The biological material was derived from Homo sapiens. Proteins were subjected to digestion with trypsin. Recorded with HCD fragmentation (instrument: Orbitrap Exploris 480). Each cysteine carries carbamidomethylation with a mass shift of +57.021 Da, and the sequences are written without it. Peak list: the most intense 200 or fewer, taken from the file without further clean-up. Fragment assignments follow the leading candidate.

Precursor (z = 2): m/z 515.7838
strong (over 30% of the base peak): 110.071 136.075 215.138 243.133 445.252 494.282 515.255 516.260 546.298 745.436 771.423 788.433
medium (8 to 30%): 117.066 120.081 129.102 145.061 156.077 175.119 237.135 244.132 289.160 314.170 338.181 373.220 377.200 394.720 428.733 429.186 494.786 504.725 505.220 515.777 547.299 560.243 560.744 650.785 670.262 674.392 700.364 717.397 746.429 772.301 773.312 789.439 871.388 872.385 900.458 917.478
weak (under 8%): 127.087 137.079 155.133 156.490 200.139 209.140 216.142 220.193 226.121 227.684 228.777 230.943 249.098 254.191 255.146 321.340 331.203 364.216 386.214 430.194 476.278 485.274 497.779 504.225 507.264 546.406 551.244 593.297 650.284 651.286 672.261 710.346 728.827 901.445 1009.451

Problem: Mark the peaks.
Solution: 175.119 -> y1, 215.138 -> a2, 216.142 -> a2 isotope, 243.133 -> b2, 289.160 -> y2, 314.170 -> b3, 386.214 -> y7-17^2, 394.720 -> y7^2, 428.733 -> b8^2, 445.252 -> y4, 485.274 -> b4, 507.264 -> precursor-17^2, 546.298 -> y5, 547.299 -> y5 isotope, 700.364 -> y6-17, 717.397 -> y6, 788.433 -> y7, 789.439 -> y7 isotope, 900.458 -> y8-17, 917.478 -> y8

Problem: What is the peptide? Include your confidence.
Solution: {"LEAK(carb)TGVNR": 0.90}

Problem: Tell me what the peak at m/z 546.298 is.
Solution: At m/z 546.298: y5, corresponding to the last 5 residues (TGVNR), charge 1+.

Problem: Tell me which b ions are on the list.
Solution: b2, b3, b4 and b8.